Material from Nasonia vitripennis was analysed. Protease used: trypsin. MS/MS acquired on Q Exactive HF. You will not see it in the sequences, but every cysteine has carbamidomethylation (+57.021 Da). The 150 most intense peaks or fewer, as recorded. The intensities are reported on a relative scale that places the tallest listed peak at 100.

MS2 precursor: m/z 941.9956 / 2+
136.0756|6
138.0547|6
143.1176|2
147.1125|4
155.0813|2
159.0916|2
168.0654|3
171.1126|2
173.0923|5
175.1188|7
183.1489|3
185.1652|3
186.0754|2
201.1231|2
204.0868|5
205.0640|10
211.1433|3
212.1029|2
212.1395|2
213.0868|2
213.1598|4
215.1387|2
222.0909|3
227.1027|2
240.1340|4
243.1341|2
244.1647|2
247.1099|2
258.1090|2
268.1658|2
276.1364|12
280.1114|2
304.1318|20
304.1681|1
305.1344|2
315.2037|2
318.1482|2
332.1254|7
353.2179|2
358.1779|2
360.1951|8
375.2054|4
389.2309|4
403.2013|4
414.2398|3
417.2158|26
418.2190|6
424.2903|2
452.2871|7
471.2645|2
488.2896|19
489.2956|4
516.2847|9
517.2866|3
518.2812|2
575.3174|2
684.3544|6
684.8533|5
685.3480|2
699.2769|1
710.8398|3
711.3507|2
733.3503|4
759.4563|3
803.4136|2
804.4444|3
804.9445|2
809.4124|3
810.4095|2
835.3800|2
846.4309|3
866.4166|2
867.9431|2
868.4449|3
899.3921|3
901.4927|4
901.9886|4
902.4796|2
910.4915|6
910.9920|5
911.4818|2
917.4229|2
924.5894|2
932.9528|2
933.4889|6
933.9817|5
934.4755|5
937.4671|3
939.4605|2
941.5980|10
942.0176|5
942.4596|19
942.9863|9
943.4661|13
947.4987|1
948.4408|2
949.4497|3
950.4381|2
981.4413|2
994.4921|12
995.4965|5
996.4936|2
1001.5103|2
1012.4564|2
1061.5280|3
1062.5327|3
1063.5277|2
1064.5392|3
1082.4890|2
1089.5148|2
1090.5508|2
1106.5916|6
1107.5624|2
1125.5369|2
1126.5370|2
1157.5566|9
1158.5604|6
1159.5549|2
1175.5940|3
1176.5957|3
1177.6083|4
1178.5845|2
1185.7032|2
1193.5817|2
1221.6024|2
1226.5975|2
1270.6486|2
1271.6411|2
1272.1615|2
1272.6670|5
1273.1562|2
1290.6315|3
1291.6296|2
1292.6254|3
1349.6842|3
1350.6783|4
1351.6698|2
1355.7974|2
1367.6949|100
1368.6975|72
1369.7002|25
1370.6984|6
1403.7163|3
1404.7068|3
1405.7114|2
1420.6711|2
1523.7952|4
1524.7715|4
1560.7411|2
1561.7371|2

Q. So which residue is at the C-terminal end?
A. Arginine [R].

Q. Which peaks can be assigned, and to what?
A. 175.1188 y_1+ | 375.2054 y_3+ | 488.2896 y_4+ | 575.3174 y_5+ | 809.4124 y_7+ | 937.4671 y_8+ | 994.4921 y_9+ | 1157.5566 y_10+ | 1270.6486 y_11+ | 1367.6949 y_12+ | 684.3544 y_12++ | 1523.7952 y_14+ | 213.1598 b_2+ | 360.1951 b_3+ | 417.2158 b_4+ | 516.2847 b_5+ | 358.1779 y_3-NH3+ | 471.2645 y_4-NH3+ | 1349.6842 y_12-H2O+ | 1350.6783 y_12-NH3+ | 353.2179 b_4-CH4SO+ | 452.2871 b_5-CH4SO+ | 1290.6315 b_12-H2O+ | 185.1652 a_2+ | 933.4889 precursor-NH3++ | 183.1489 internal PL-CO | 201.1231 internal SL | 205.0640 internal M[Oxidation]G | 211.1433 internal PL | 247.1099 internal VM[Oxidation] | 304.1318 internal VM[Oxidation]G | 403.2013 internal VM[Oxidation]GV | 136.0756 immonium Y | 305.1344 internal VM[Oxidation]G isotope | 418.2190 b_4+ isotope | 489.2956 y_4+ isotope | 517.2866 b_5+ isotope | 684.8533 y_12++ isotope | 810.4095 y_7+ isotope | 995.4965 y_9+ isotope | 996.4936 y_9+ 2nd isotope | 1158.5604 y_10+ isotope | 1159.5549 y_10+ 2nd isotope | 1271.6411 y_11+ isotope | 1291.6296 b_12-H2O+ isotope | 1292.6254 b_12-H2O+ 2nd isotope | 1368.6975 y_12+ isotope | 1369.7002 y_12+ 2nd isotope | 1370.6984 y_12+ 3rd isotope

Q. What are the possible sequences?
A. LVM[Oxidation]GVPLYGQSFSLAER
Conf.: 90%

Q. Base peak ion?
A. That's y_12+ at m/z 1367.6949, in other words the last 12 residues (PLYGQSFSLAER), charge 1+.

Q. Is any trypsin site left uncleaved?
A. Missed sites: 0.

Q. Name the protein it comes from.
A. Chitinase (A0A7M7QHC3), residues 1631 to 1647.